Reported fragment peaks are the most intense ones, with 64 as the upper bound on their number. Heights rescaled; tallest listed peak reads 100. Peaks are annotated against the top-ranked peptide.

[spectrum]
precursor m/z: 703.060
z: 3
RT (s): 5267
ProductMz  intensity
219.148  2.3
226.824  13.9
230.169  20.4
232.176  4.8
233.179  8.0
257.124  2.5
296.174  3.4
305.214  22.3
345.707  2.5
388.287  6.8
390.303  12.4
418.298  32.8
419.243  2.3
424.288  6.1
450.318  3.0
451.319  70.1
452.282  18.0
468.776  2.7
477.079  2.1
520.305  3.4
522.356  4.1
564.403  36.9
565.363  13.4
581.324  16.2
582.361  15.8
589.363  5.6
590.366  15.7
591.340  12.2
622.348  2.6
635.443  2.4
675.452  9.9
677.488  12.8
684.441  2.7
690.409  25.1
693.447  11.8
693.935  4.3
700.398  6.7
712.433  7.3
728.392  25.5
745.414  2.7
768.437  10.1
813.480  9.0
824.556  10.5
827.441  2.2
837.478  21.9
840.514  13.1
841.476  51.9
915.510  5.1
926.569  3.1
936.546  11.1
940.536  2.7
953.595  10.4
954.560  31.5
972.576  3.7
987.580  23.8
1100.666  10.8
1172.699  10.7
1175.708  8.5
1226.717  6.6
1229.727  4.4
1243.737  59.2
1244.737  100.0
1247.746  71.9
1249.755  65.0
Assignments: 305.214: whole tag, 451.319: y(1), 520.305: b(2), 582.361: y(2), 591.340: b(3), 690.409: b(4), 768.437: y(3), 837.478: b(5), 915.510: y(4), 936.546: b(6)
Best hit: (tmtpro)-NTAVFVQQFWMK(tmtpro) (confidence 99%)
Share of listed intensity explained: 19%; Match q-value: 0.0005; Measured neutral mass: 2106.158 Da; Order not shown by the fragments: N1-T2

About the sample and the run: Enzymatic digestion was performed using trypsin. The experiment used Orbitrap Fusion Lumos as its mass spectrometer.